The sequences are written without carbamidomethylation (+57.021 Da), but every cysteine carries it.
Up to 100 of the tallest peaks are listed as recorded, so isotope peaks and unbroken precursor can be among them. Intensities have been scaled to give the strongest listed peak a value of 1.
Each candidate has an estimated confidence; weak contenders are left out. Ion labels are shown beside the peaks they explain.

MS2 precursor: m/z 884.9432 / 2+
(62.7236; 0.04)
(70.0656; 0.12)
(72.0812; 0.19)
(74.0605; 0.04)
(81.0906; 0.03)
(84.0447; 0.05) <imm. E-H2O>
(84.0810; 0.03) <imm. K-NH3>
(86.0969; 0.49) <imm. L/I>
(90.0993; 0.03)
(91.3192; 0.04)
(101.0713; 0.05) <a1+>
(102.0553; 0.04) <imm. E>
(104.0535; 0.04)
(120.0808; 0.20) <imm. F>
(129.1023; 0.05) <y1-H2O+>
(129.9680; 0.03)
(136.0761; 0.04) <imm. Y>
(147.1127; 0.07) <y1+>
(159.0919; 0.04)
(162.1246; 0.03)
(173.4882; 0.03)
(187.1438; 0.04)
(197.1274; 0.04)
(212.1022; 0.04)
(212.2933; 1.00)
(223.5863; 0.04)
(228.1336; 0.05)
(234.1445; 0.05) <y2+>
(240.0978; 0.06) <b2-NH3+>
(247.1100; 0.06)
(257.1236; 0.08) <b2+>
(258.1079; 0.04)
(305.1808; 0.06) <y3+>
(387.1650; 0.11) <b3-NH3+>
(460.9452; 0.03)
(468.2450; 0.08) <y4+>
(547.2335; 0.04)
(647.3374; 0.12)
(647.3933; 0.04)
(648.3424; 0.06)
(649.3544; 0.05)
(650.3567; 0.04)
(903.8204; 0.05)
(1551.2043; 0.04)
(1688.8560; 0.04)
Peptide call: QQFIDDLEQALYASK
Estimated probability: 0.90
Modified residues: none | Monoisotopic mass: 1767.8679 Da | Precursor mass error: +2.2 ppm | Explained intensity: 37% | Source protein: 6-phosphogluconate dehydrogenase, decarboxylating (CNAG_07561, J9VI11) | Protein's organism: Cryptococcus neoformans | Measured neutral mass: 1767.872 Da | Residues whose order the peaks leave open: F3-L11

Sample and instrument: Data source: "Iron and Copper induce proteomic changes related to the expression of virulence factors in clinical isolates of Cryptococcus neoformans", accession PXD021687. Species: Cryptococcus neoformans VNI. Sample details: strain: clinical isolate 2807 (VNI); material: cytoplasmic protein extract of yeast cells; medium: minimal medium. Proteins were digested with trypsin. Instrument: Q Exactive HF.